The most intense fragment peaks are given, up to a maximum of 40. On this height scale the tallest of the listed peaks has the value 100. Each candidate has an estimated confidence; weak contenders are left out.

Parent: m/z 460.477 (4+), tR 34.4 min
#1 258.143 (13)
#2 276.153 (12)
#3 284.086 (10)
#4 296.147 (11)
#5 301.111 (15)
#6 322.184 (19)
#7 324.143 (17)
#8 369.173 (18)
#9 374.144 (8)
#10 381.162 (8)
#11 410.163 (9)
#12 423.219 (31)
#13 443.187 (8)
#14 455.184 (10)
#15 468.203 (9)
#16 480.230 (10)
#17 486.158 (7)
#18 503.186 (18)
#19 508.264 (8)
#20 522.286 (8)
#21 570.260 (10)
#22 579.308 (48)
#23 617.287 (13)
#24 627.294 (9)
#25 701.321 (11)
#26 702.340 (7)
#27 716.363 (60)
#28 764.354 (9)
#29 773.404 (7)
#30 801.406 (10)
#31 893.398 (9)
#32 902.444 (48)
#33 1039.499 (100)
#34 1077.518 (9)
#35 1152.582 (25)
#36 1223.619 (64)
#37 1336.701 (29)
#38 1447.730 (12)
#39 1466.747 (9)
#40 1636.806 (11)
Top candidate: MAGNELAIHWHGVFQ[+0.9840]K - 99%
Explained intensity: 78%; Bond coverage: 12 of 15; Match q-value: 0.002; Stretches of unproven order: M1-A2, G3-N4, Q15-K16
Fragment assignments: 276.153 y2 | 423.219 y3 | 522.286 y4 | 579.308 y5 | 716.363 y6 | 902.444 y7 | 1039.499 y8 | 1152.582 y9 | 1223.619 y10 | 1336.701 y11 | 1636.806 y14 | 374.144 b4 | 503.186 b5 | 258.143 y2-H2O | 1447.730 y12-H2O | 486.158 b5-NH3 | 296.147 internal HW-CO | 301.111 internal GNE | 322.184 internal AIH | 324.143 internal HW | 381.162 internal WHG | 480.230 internal WHGV | 508.264 internal AIHW

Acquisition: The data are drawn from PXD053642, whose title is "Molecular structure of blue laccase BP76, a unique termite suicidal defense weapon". Organism of origin: Neocapritermes taracua. Conditions of this sample: material: purified blue laccase BP76 protein; extract: LysC and trypsin digest. The digestion used trypsin. Acquired on timsTOF SCP.